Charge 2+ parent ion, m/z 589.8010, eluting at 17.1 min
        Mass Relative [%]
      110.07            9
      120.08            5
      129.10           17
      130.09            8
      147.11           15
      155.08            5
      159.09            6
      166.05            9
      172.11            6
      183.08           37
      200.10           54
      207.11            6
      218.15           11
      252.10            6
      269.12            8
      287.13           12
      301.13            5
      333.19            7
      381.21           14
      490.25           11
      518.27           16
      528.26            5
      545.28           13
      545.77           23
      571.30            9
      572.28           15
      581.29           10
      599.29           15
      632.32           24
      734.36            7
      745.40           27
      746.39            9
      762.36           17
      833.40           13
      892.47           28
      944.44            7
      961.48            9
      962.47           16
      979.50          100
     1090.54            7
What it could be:
1. AQSFLNHYAK - 99%
Mods: none
Formula: C54H79N15O15
Calculated mass: 1177.5880 Da
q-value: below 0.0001
Source protein: Tetratricopeptide TPR_2 repeat protein (Amuc_1240, B2URI0)
Observed mass: 1177.587 Da
Order not shown by the fragments: A1-Q2
Fragment annotation:
Imm-H: 110.07
Imm-F: 120.08
y1-H2O: 129.10
y1-NH3: 130.09
y1: 147.11
a2: 172.11
b2-NH3: 183.08
b2: 200.10
y2: 218.15
b3-H2O: 269.12
b3: 287.13
internal-HY: 301.13
y3: 381.21
y8²⁺: 490.25
y4: 518.27
internal-LNHY: 528.26
y9-H2O²⁺: 545.28
y9-NH3²⁺: 545.77
precursor-NH3²⁺: 581.29
y5: 632.32
y6: 745.40
y7: 892.47
y8-NH3: 962.47
y8: 979.50
y9-NH3: 1090.54

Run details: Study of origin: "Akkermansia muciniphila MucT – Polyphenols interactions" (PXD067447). This one is from Akkermansia muciniphila ATCC BAA-835. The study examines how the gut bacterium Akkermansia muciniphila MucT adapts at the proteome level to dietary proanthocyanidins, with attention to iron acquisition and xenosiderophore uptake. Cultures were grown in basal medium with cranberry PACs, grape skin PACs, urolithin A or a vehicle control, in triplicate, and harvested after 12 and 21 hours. Sample details: strain: MucT (ATCC BAA-835); material: cells; medium: basal medium; treatment: vehicle control; time: 12 h. The digesting enzyme was trypsin. Instrument: Orbitrap Exploris 480, HCD.